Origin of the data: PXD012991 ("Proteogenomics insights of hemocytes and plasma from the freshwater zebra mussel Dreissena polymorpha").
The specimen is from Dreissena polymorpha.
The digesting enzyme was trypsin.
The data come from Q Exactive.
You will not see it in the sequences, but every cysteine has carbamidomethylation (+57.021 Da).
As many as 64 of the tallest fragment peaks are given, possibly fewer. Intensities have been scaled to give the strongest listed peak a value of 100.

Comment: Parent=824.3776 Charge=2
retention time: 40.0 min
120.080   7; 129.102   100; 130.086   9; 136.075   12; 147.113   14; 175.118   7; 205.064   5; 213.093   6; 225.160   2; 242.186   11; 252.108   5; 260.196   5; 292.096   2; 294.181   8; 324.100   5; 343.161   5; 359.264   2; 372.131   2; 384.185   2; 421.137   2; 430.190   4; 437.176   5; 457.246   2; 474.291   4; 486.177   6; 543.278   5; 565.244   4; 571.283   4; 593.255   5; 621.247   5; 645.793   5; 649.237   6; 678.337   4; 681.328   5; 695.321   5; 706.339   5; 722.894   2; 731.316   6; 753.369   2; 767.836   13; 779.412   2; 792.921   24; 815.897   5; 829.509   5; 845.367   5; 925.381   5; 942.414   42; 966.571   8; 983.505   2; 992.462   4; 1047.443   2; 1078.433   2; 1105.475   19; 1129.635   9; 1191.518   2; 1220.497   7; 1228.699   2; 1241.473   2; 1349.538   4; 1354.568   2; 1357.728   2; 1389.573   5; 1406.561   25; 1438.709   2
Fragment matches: 147.11: y1+ +K | 294.18: y2+ +F | 457.25: y3+ +Y | 571.28: y4+ +N | 731.32: y5+ +C | 845.37: y6+ +N | 942.41: y7+ +P | 1105.48: y8+ +Y | 1220.50: y9+ +D | 1349.54: y10+ +E | 1406.56: y11+ +G | 767.84: y12++ +K | 242.19: b2+ +IK | 543.28: b5+ +GED | 706.34: b6+ +Y | 1191.52: b10+ | 1354.57: b11+ +Y | 129.10: y1-H2O+ | 130.09: y1-NH3+ | 925.38: y7-NH3+ | 225.16: b2-NH3+ | 372.13: internal-PNC | 430.19: internal-KGED | 486.18: internal-PNCN | 649.24: internal-PNCNY | 120.08: F immonium | 136.08: Y immonium
Top candidate: IKGEDYPNCNYFK, 0.99
Molecular formula: C74H106N18O23S; Calculated monoisotopic mass: 1646.7399 Da; Explained intensity: 66%; Backbone bonds with an ion: 12 of 12; Taxon: Dreissena polymorpha; Neutral mass: 1646.741 Da; Residues whose order the peaks leave open: none
Probably mixed in: M[Oxidation]GSEVYHNLKDVIK (2+, m/z 824.92): 205.06: b2+ | 260.20: y2+ | 292.10: b3+ | 359.26: y3+ | 421.14: b4+ | 474.29: y4+ | 829.51: y7+ | 966.57: y8+ | 1129.64: y9+ | 1228.70: y10+